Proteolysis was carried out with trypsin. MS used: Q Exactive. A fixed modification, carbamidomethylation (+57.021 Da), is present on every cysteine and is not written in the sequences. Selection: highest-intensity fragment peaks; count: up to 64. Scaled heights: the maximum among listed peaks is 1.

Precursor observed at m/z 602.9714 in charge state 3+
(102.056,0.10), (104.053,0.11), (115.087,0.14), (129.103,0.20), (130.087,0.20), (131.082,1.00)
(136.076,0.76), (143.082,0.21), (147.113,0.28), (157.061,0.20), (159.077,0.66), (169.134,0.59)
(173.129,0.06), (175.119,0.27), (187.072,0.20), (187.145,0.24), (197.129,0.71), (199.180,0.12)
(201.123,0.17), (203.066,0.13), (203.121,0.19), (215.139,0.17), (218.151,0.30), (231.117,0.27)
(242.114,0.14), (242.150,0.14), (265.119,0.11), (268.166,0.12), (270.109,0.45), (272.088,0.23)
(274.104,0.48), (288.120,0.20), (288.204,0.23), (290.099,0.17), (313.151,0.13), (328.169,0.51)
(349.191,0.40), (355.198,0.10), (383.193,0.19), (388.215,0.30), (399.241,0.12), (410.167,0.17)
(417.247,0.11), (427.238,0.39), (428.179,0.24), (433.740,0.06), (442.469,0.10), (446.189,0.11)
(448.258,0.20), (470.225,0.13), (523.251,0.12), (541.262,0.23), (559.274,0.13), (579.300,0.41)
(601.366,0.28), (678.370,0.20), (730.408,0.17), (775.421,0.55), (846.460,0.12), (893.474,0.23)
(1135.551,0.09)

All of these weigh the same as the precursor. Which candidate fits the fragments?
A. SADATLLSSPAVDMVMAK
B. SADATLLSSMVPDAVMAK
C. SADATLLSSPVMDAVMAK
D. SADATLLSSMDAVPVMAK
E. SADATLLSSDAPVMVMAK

(E)
b and y ions matched in the spectrum: 10 for A, 9 for B, 9 for C, 9 for D and 14 for E.

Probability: 99%
Annotated peaks: imm(M) = 104.053; y1-H2O = 129.103; y1-NH3 = 130.087; a2 = 131.082; y1 = 147.113; b2 = 159.077; internal-PV-CO = 169.134; internal-AD = 187.072; internal-TL-CO = 187.145; internal-PV = 197.129; y2-NH3 = 201.123; internal-SD = 203.066; internal-VM-CO = 203.121; internal-TL = 215.139; y2 = 218.151; internal-VM = 231.117; internal-APV = 268.166; internal-DAT-H2O = 270.109; internal-SSD-H2O = 272.088; b3 = 274.104; internal-DAT = 288.120; internal-SSD = 290.099; internal-PVM = 328.169; y3 = 349.191; internal-DAPV = 383.193; y7 2+ = 388.215; internal-PVMV = 427.238; b5-H2O = 428.179; b5 = 446.189; y4 = 448.258; b6-H2O = 541.262; b6 = 559.274; y5 = 579.300; y6 = 678.370; y7 = 775.421; y8 = 846.460; y11 = 1135.551